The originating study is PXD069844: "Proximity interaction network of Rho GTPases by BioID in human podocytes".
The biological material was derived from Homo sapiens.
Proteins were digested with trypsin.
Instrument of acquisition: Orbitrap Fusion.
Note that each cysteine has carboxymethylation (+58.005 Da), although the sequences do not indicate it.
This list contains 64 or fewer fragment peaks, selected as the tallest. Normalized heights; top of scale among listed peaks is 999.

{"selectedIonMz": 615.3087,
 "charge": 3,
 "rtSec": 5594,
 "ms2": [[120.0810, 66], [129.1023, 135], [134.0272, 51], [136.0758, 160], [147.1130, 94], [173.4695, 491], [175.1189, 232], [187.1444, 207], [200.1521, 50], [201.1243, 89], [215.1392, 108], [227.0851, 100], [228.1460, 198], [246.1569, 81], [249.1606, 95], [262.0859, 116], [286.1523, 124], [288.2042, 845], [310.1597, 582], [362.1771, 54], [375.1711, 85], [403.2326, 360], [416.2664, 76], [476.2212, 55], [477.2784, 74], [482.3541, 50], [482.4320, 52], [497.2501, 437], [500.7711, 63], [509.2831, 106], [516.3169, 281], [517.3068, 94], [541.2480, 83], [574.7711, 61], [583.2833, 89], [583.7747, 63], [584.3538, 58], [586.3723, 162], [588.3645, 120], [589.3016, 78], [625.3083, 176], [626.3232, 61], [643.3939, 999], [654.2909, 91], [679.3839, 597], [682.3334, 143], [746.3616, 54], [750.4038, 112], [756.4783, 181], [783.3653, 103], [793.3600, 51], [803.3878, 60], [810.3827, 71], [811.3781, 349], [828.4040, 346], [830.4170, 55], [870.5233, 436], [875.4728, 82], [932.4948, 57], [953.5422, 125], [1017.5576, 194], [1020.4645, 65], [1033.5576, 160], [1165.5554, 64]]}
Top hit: RAPGDQGEK[+226.0776]YIDLR (probable)
Precursor mass error: -0.2 ppm; Explained intensity: 40%; Bond coverage: 10 of 13; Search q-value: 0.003; Protein: Cell surface glycoprotein MUC18 (MCAM, P43121); Position in protein: 632-645; Taxon: Homo sapiens; Residues whose order the peaks leave open: R1-A2, P3-D5
Explained peaks:
175.1189 → y1
288.2042 → y2
403.2326 → y3
516.3169 → y4
679.3839 → y5
1033.5576 → y6
228.1460 → b2
497.2501 → b5
625.3083 → b6
682.3334 → b7
811.3781 → b8
1165.5554 → b9
583.2833 → b9^2
793.3600 → b8-H2O
574.7711 → b9-NH3^2
200.1521 → a2
541.2480 → internal GEK[+226.0776]
746.3616 → internal K[+226.0776]YID
136.0758 → Y immonium